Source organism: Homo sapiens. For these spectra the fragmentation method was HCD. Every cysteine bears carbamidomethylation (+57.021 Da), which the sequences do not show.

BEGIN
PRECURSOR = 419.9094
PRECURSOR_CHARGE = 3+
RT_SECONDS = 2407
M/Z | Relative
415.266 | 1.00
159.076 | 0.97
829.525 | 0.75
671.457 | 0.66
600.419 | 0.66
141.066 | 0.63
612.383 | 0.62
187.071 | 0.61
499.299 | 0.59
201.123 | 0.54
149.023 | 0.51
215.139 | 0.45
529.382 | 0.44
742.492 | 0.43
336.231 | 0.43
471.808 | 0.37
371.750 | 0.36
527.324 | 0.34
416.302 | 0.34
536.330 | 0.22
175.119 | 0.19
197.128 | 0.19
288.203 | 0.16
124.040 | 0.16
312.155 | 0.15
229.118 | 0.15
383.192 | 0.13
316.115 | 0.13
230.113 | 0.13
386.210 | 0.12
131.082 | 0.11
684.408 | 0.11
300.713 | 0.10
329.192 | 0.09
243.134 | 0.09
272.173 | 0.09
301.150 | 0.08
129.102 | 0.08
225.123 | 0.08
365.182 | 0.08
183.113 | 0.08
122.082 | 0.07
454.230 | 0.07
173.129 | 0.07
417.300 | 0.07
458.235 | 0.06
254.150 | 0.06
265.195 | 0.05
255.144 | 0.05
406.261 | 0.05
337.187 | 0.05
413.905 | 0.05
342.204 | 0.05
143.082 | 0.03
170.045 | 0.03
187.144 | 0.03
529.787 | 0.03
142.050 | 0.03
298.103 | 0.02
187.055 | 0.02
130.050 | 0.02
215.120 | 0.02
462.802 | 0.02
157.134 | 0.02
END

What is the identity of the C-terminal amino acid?
L/I = leucine or isoleucine.

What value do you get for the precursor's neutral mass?
Neutral mass: 1256.706 Da; formula: (m/z − 1.00728) × 3.

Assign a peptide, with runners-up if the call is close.
GEELSAAAIKRI (99%)

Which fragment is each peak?
143.082 int. AA | 159.076 a2 | 173.129 int. LS-28 | 183.113 int. LS-18 | 187.071 b2 | 201.123 int. LS | 215.139 int. EL-28 | 225.123 int. EL-18 | 230.113 int. SAA | 243.134 int. EL | 265.195 y4(2+) | 288.203 y2 | 298.103 b3-18 | 300.713 y5(2+) | 301.150 int. SAAA | 316.115 b3 | 336.231 y6(2+) | 371.750 y7(2+) | 406.261 y8-18(2+) | 413.905 precursor-18(3+) | 415.266 y8(2+) | 416.302 y3 | 462.802 y9-18(2+) | 471.808 y9(2+) | 527.324 y10-18(2+) | 529.382 y4 | 536.330 y10(2+) | 600.419 y5 | 671.457 y6 | 742.492 y7 | 829.525 y8

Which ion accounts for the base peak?
What appears at m/z 415.266 is y8(2+), namely the last 8 residues (SAAAIKRI), charge 2+.